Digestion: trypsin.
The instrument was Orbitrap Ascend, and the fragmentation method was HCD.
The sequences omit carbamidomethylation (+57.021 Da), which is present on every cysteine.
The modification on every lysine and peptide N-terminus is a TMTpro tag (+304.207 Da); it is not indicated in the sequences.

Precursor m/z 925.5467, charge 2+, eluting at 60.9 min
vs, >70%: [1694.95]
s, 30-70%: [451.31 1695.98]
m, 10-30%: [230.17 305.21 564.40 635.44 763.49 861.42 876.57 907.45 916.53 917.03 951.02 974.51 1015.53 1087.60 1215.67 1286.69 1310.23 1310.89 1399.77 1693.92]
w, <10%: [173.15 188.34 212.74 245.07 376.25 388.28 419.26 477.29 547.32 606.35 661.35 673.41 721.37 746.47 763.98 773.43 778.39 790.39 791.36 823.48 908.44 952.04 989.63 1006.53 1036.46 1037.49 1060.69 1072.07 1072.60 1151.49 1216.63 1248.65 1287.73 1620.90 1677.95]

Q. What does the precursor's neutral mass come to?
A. A neutral mass of 1849.079 Da follows from (m/z − 1.00728) × 2.

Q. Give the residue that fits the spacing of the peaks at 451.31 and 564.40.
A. They sit 113.09 apart, and that matches leucine or isoleucine (L/I) (residue mass 113.08).

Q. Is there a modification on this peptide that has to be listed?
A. Negative.

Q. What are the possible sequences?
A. NQNEALLQAIK (confidence 0.99)

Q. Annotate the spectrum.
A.
ion	m/z
b_1	419.26
y_1	451.31
b_2	547.32
y_2	564.40
y_3	635.44
b_3	661.35
y_4-NH3	746.47
y_4	763.49
b_4	790.39
b_5	861.42
y_5	876.57
precursor-H2O^2+	916.53
precursor-NH3^2+	917.03
b_6	974.51
y_7	1060.69
b_7	1087.60
b_8	1215.67
b_9	1286.69
b_10	1399.77